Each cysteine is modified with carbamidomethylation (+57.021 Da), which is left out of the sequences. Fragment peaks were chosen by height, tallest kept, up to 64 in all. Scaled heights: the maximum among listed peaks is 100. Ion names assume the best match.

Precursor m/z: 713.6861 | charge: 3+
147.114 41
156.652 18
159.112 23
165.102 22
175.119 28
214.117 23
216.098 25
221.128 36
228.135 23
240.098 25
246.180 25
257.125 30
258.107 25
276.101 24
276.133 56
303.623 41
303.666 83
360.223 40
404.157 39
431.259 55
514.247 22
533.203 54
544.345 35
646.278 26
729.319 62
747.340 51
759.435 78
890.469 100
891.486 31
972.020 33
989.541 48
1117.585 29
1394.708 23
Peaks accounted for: 147.114 is y1, 214.117 is internal NV, 216.098 is internal SQ, 228.135 is internal QV, 240.098 is internal QE-H2O, 246.180 is y2, 257.125 is internal QQ, 258.107 is internal QE, 276.101 is b2, 276.133 is internal FQ, 360.223 is y3, 404.157 is b3, 431.259 is y4, 533.203 is b4, 544.345 is y5, 646.278 is b5, 729.319 is b6-H2O, 747.340 is b6, 759.435 is y7, 890.469 is y8, 989.541 is y9, 1117.585 is y10
Suggested sequence: M(ox)QQEITFQQVMSQIANVK
Confidence: 0.99
Formula: C91H151N25O30S2
Precursor error: -6.3 ppm
Share of listed intensity explained: 72%
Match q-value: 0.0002
Protein: Mitochondrial calcium uniporter regulator 1 (MCUR1, Q96AQ8)
Protein positions: 211-228
Order not fixed by the main ion series: M1-Q2, F7-Q8, S12-Q13

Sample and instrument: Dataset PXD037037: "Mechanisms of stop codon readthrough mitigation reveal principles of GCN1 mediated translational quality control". Species in the dataset: Caenorhabditis elegans and Homo sapiens. Proteolysis: trypsin. The instrument was Q Exactive HF, and the fragmentation method was HCD.